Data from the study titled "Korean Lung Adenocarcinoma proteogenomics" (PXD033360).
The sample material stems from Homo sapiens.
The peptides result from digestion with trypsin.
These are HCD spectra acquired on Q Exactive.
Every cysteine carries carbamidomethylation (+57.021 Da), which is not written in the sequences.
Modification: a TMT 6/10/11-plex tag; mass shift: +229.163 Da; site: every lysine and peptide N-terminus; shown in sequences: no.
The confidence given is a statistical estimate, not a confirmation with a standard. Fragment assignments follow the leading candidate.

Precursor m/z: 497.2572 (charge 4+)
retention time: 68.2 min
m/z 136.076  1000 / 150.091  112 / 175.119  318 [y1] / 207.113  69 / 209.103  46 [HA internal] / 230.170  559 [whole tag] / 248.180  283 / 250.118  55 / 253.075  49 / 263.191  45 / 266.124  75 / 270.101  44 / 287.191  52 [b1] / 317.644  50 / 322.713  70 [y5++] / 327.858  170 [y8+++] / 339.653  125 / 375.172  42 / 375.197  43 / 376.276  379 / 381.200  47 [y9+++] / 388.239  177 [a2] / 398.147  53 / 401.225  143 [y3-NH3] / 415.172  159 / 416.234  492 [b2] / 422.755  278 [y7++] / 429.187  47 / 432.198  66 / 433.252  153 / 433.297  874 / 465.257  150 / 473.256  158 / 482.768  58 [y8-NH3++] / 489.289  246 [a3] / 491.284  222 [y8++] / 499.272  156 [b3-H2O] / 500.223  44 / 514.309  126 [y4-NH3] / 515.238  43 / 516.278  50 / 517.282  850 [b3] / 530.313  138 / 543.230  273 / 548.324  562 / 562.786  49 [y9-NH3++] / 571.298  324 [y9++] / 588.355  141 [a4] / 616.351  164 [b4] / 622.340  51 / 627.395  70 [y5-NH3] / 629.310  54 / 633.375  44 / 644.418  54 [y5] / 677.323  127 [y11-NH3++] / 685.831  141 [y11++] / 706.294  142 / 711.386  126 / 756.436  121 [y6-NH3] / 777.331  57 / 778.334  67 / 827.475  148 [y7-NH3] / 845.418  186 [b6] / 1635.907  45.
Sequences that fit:
1. GETVNDCHAEIISRR [99%]
Elemental formula: C78[13C]4H137N26[15N]O28S
Intensity explained: 49%
Bond coverage: 9 of 14
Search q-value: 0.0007
Protein match: Double-stranded RNA-specific adenosine deaminase (ADAR, P55265)
Residues: 903-917
Organism: Homo sapiens
Residues the ladder does not order: N5-D6, A9-E10, I11-R14